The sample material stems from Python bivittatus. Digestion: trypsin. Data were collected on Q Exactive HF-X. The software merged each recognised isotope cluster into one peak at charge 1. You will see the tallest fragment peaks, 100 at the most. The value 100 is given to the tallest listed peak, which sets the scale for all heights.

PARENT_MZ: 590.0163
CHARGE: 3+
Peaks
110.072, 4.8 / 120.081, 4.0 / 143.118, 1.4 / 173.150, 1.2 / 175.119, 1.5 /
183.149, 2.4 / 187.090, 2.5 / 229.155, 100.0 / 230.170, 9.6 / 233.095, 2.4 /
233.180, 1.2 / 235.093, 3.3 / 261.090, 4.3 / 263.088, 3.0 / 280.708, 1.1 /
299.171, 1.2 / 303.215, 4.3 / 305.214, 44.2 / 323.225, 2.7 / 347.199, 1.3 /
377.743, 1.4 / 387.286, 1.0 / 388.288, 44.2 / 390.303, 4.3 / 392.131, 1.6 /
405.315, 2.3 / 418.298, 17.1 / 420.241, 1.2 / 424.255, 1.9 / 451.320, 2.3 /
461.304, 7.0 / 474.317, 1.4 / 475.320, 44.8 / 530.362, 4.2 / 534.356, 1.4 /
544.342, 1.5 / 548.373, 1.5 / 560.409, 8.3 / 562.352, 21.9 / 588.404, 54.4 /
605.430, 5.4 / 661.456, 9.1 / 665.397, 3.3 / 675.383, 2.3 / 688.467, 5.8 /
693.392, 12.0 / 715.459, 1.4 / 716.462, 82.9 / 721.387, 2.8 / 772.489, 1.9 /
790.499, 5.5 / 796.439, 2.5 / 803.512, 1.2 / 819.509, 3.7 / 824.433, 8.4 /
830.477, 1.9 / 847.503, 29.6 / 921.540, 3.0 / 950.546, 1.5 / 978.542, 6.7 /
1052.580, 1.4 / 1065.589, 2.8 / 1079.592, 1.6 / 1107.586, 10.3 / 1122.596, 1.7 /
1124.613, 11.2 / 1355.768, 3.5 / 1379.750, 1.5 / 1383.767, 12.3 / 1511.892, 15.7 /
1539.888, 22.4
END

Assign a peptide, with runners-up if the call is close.
(+304.21)-LGLQMMEK(+304.21)PL (prob. 99%)

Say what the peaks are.
229.155 [y2], 233.095 [ME-CO internal], 235.093 [MM-CO internal], 261.090 [ME internal], 263.088 [MM internal], 299.171 [GLQ internal], 305.214 [cleaved tag], 390.303 [a1], 392.131 [MME internal], 418.298 [b1], 475.320 [b2], 530.362 [K(+304.21)P internal], 534.356 [EK(+304.21)-CO internal], 544.342 [EK(+304.21)-H2O internal], 560.409 [a3], 562.352 [EK(+304.21) internal], 588.404 [b3], 661.456 [y3], 675.383 [MEK(+304.21)-H2O internal], 688.467 [a4], 693.392 [MEK(+304.21) internal], 716.462 [b4], 772.489 [y4-H2O], 790.499 [y4], 819.509 [a5], 824.433 [MMEK(+304.21) internal], 830.477 [b5-NH3], 847.503 [b5], 921.540 [y5], 950.546 [a6], 978.542 [b6], 1052.580 [y6], 1079.592 [a7], 1107.586 [b7], 1511.892 [a8], 1539.888 [b8]

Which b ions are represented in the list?
b1, b2, b3, b4, b5, b6, b7 and b8.

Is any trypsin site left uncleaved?
Zero.